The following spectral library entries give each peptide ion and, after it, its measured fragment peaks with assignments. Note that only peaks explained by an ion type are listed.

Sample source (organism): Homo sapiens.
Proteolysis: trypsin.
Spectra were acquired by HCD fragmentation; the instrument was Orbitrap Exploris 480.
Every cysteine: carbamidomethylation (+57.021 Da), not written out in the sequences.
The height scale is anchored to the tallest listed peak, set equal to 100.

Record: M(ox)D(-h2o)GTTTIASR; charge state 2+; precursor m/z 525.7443
112.086 (10) [imm. R-NH3]
131.081 (9) [internal-GT-CO]
158.091 (20) [y1-NH3]
159.076 (10) [internal-GT]
175.119 (60) [y1]
185.090 (11) [internal-TT-H2O]
203.102 (7) [internal-TT]
217.063 (31) [a2]
245.058 (35) [b2]
245.123 (19) [y2-NH3]
262.150 (13) [y2]
316.158 (17) [y3-NH3]
333.186 (51) [y3]
446.270 (49) [y4]
516.739 (33) [parent-H2O^2]
547.317 (85) [y5]
587.208 (10) [b6-H2O]
605.222 (23) [b6]
630.360 (8) [y6-H2O]
648.364 (100) [y6]
718.302 (20) [b7]
749.410 (21) [y7]
761.348 (9) [a8]
788.421 (8) [y8-H2O]
789.334 (17) [b8]
806.432 (84) [y8]
848.380 (8) [a9]
876.369 (12) [b9]
ID confidence: 90%